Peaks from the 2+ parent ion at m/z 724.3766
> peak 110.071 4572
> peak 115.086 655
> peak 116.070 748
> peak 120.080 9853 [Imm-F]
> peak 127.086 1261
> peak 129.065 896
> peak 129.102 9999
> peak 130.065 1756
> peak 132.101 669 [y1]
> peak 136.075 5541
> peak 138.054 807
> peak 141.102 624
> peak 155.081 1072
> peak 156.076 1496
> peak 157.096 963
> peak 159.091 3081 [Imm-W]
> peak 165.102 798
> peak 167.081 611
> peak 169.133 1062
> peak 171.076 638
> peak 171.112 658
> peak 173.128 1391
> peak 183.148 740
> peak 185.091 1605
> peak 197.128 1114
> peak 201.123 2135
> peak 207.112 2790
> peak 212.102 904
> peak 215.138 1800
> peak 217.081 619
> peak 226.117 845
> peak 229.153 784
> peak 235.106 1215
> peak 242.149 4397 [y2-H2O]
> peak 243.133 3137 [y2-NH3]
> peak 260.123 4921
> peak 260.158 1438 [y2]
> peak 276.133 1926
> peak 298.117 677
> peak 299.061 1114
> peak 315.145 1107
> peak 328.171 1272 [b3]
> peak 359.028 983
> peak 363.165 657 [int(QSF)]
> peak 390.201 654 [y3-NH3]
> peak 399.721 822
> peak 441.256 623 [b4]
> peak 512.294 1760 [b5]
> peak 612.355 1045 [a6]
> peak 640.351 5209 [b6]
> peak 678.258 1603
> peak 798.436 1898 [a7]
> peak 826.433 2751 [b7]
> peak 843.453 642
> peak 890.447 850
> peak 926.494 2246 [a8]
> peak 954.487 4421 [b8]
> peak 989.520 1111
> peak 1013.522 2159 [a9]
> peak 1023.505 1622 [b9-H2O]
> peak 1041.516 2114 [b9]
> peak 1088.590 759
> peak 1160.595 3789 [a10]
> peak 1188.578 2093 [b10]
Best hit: GNRIAQWQSFQL
Chance of being right: 0.99
Mods: none | Theoretical neutral mass: 1446.7368 Da | Precursor error: +1.3 ppm | Taxon: Homo sapiens | Observed mass: 1446.739 Da | Residues the ladder does not order: G1-R3

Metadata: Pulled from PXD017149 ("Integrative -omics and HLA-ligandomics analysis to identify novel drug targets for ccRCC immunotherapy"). Biological source: Homo sapiens. Sample details: material: tumor tissue; clinical group: clear cell renal cell carcinoma; extract: HLA class II peptides (Tü39 and L243 immunoprecipitation). No digest: the peptides were measured without adding a protease. MS/MS on LTQ Orbitrap, fragmentation by HCD.